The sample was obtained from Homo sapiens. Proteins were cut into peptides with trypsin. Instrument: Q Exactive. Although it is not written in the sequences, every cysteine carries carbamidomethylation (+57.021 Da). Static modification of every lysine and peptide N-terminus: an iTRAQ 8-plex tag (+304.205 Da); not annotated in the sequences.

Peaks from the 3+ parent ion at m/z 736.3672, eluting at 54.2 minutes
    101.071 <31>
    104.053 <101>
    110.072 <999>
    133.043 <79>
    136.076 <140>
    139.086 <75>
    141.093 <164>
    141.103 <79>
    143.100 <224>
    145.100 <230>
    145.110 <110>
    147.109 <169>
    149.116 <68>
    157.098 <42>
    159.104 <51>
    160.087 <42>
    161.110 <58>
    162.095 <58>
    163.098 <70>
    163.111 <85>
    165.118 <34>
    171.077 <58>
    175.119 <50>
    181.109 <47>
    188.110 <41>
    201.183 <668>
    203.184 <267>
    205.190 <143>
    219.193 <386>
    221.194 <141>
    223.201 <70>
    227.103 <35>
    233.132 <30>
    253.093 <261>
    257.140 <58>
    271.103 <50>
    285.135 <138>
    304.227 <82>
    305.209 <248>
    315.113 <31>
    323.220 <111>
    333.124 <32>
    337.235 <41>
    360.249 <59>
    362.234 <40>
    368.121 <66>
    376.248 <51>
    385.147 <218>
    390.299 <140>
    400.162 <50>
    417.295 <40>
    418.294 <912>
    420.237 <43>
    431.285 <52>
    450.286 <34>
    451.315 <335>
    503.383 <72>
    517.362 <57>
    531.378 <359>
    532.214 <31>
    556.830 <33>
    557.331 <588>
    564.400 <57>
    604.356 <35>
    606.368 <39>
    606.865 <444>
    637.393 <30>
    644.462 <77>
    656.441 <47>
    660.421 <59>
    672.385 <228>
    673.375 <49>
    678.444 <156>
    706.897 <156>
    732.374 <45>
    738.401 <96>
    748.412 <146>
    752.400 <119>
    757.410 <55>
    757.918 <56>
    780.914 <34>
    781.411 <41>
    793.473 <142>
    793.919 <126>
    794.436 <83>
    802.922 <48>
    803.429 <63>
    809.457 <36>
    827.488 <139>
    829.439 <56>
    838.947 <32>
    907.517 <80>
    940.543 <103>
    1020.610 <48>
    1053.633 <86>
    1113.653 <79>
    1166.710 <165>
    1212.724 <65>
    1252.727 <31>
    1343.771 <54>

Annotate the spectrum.
y3+ +HDN	385.15
y4+ +F	532.21
b1+ +L	418.29
b2+ +V	517.36
b3++ +R	337.24
b5++ +PE	450.29
b7+ +VD	1113.65
b7++	557.33
b8+ +V	1212.72
b8++	606.87
b9+ +M	1343.77
b9++	672.39
b10++ +C	752.40
b11++ +T	802.92
y3-NH3+	368.12
b3-NH3+	656.44
b11-H2O++	793.92
b12-H2O++	829.44
a1+	390.30
CTA-H2O internal	315.11
CTA internal	333.12
FHD internal	400.16
Imm-M	104.05
Imm-H	110.07
Imm-C(cam)	133.04
b11++ iso1	803.43

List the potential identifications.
{"LVRPEVDVMCTAFHDN": "99%"}

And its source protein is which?
Albumin (ALB, P02768), residues 139 to 154.